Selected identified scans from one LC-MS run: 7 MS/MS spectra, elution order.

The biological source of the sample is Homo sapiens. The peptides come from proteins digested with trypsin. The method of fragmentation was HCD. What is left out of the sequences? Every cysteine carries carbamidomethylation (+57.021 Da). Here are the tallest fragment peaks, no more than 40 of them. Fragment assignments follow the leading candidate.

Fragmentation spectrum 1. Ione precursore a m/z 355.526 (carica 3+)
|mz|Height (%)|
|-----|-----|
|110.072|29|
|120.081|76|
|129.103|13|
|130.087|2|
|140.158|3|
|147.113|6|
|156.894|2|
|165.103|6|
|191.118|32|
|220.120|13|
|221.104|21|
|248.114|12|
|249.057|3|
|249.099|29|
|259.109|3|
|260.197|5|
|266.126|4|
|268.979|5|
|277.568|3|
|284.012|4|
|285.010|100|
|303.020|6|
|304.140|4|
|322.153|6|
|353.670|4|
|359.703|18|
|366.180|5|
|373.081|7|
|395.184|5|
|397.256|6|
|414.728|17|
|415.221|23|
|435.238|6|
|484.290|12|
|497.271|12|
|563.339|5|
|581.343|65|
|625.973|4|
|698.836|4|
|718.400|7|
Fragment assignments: 110.072 [imm H]; 120.081 [imm F]; 129.103 [y1-H2O]; 130.087 [y1-NH3]; 147.113 [y1]; 191.118 [a2]; 260.197 [y2]; 266.126 [internal-QH]; 304.140 [internal-HPS-H2O]; 322.153 [internal-HPS]; 359.703 [y6²⁺]; 397.256 [y3]; 414.728 [y7-H2O²⁺]; 415.221 [y7-NH3²⁺]; 435.238 [internal-PSHL]; 484.290 [y4]; 497.271 [y8²⁺]; 563.339 [y5-H2O]; 581.343 [y5]; 718.400 [y6]
Candidate: AFQHPSHLK (firm, 99%)
Matched intensity: 59%; Backbone bonds with an ion: 7 of 8; Protein: Zinc finger protein 317 (ZNF317, Q96PQ6); Position in protein: 342-350

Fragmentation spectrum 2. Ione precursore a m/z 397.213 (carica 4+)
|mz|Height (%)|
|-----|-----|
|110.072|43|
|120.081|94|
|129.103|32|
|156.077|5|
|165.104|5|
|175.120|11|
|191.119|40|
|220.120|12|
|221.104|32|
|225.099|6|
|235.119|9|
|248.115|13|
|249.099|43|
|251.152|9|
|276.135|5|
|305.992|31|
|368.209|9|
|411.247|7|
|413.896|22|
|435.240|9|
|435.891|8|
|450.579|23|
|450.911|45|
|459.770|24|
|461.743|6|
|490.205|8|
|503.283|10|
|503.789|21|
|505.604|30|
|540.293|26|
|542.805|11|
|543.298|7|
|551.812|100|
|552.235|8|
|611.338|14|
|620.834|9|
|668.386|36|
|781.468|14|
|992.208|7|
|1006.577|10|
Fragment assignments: 110.072 [imm H]; 120.081 [imm F]; 175.120 [y1]; 191.119 [a2]; 225.099 [internal-SH]; 235.119 [internal-HP]; 251.152 [internal-HL]; 276.135 [internal-FQ]; 368.209 [y9³⁺]; 411.247 [y3]; 413.896 [y10³⁺]; 459.770 [y7²⁺]; 503.283 [y8²⁺]; 505.604 [y12³⁺]; 540.293 [y4]; 542.805 [y9-H2O²⁺]; 543.298 [y9-NH3²⁺]; 551.812 [y9²⁺]; 611.338 [y10-H2O²⁺]; 668.386 [y5]; 781.468 [y6]
Candidate: AFQHPSHLKEHVR (firm, 99%)
Matched intensity: 62%; Backbone bonds with an ion: 10 of 12; Protein: Zinc finger protein 317 (ZNF317, Q96PQ6); Position in protein: 342-354

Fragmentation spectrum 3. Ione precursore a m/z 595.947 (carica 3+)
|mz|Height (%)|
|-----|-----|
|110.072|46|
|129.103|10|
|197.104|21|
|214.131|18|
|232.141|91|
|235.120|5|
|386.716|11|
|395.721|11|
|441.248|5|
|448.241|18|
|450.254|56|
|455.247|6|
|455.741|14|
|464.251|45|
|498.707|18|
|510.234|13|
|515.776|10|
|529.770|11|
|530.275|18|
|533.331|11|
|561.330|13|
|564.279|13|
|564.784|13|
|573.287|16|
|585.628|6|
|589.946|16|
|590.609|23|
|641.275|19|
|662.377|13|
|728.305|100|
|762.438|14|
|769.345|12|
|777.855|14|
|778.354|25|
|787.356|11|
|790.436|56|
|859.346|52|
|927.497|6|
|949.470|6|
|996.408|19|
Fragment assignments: 110.072 [imm H]; 197.104 [b2-NH3]; 214.131 [b2]; 232.141 [y2]; 235.120 [internal-PH]; 386.716 [b7-H2O²⁺]; 395.721 [b7²⁺]; 448.241 [b4]; 455.247 [b8-H2O²⁺]; 455.741 [b8-NH3²⁺]; 464.251 [b8²⁺]; 498.707 [y8²⁺]; 510.234 [y4]; 529.770 [b9²⁺]; 533.331 [a5]; 561.330 [b5]; 564.279 [b10-H2O²⁺]; 564.784 [b10-H2O²⁺+i]; 573.287 [b10²⁺]; 589.946 [precursor-H2O³⁺]; 641.275 [y5]; 662.377 [b6]; 728.305 [y6]; 762.438 [a7]; 769.345 [b13-NH3²⁺]; 777.855 [b13²⁺]; 778.354 [y13-NH3²⁺]; 790.436 [b7]; 859.346 [y7]; 927.497 [b8]; 996.408 [y8]
Candidate: GRPHLTQHMSMYDGR (firm, 99%)
Matched intensity: 84%; Backbone bonds with an ion: 10 of 14; Protein: Zinc finger protein 317 (ZNF317, Q96PQ6); Position in protein: 205-219

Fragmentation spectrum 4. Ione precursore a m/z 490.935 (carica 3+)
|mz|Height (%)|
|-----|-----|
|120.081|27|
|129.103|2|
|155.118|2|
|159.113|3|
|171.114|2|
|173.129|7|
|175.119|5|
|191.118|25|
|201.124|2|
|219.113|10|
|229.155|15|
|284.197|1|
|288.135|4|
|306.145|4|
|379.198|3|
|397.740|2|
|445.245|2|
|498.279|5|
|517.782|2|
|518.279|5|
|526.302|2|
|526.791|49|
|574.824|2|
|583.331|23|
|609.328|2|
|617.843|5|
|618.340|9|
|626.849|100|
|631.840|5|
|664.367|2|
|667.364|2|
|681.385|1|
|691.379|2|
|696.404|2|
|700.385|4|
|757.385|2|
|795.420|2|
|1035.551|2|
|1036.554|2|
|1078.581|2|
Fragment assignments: 120.081 [imm F]; 171.114 [internal-IG]; 173.129 [internal-SI-CO]; 175.119 [y1]; 191.118 [a2]; 201.124 [internal-SI]; 219.113 [b2]; 288.135 [b3-H2O]; 306.145 [b3]; 397.740 [y6²⁺]; 498.279 [y8²⁺]; 517.782 [y9-H2O²⁺]; 518.279 [y9-NH3²⁺]; 526.791 [y9²⁺]; 574.824 [y10-NH3²⁺]; 583.331 [y10²⁺]; 617.843 [y11-H2O²⁺]; 618.340 [y11-NH3²⁺]; 626.849 [y11²⁺]; 664.367 [y5-NH3]; 681.385 [y5]; 691.379 [y12-H2O²⁺]; 700.385 [y12²⁺]; 1035.551 [y9-NH3]
Candidate: AFSIGSNLNVHRR (firm, 99%)
Matched intensity: 86%; Backbone bonds with an ion: 8 of 12; Protein: Zinc finger protein 317 (ZNF317, Q96PQ6); Position in protein: 538-550

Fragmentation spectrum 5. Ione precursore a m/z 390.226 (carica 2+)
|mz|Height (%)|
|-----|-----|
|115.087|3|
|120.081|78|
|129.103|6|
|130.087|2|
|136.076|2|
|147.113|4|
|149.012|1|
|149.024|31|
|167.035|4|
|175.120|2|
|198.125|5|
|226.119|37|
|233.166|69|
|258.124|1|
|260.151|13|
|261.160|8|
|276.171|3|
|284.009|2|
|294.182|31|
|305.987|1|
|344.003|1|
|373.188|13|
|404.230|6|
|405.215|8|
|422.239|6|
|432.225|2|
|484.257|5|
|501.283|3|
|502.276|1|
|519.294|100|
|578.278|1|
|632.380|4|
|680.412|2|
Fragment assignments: 120.081 [imm F]; 129.103 [y1-H2O]; 130.087 [y1-NH3]; 147.113 [y1]; 198.125 [internal-PQ-CO]; 226.119 [internal-PQ]; 233.166 [a2]; 260.151 [y4²⁺]; 261.160 [b2]; 276.171 [y2-H2O]; 294.182 [y2]; 373.188 [internal-PQF]; 404.230 [y3-H2O]; 405.215 [y3-NH3]; 422.239 [y3]; 501.283 [y4-H2O]; 519.294 [y4]; 632.380 [y5]
Candidate: FLPQFK (firm, 99%)
Matched intensity: 87%; Backbone bonds with an ion: 5 of 5; Protein: KRR1 small subunit processome component homolog (KRR1, Q13601); Position in protein: 242-247

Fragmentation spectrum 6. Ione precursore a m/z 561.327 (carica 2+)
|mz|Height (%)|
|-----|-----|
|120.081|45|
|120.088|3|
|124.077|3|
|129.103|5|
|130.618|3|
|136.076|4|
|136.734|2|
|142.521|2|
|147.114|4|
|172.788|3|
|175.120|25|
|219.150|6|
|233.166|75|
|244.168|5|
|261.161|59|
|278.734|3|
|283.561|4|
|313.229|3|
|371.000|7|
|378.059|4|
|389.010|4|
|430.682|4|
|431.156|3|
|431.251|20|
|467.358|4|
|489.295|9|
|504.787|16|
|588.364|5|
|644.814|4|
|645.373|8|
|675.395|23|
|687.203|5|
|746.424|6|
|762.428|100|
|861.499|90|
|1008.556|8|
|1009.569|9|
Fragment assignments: 120.081 [imm F]; 175.120 [y1]; 233.166 [a2]; 261.161 [b2]; 431.251 [y7²⁺]; 489.295 [y3]; 504.787 [y8²⁺]; 588.364 [y4]; 675.395 [y5]; 762.428 [y6]; 861.499 [y7]
Candidate: LFVSSVWKR (firm, 99%)
Matched intensity: 80%; Backbone bonds with an ion: 7 of 8; Protein: Zinc finger protein 317 (ZNF317, Q96PQ6); Position in protein: 585-593

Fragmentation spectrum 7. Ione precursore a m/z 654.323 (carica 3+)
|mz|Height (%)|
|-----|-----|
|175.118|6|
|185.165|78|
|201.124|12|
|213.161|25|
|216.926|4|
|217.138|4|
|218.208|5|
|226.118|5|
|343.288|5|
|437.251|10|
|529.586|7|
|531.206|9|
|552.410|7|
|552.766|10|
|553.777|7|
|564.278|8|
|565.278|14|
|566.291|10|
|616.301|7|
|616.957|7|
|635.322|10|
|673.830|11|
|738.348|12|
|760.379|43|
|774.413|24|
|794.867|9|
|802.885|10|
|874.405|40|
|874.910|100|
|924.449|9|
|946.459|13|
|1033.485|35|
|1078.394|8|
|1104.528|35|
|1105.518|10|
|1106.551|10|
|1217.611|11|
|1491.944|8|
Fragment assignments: 175.118 [y1]; 185.165 [a2]; 213.161 [b2]; 437.251 [y3]; 552.766 [y9²⁺]; 566.291 [y4]; 616.301 [y16³⁺]; 673.830 [y11²⁺]; 738.348 [y12²⁺]; 760.379 [y6]; 874.405 [y15²⁺]; 874.910 [y15²⁺+i]; 946.459 [y7]; 1033.485 [y8]; 1104.528 [y9]; 1217.611 [y10]
Candidate: LVGSQEELASWGHEYVR via the M+1 peak (good, 90%)
Matched intensity: 70%; Backbone bonds with an ion: 12 of 16; Protein: 26S proteasome non-ATPase regulatory subunit 2 (PSMD2, Q13200); Position in protein: 144-160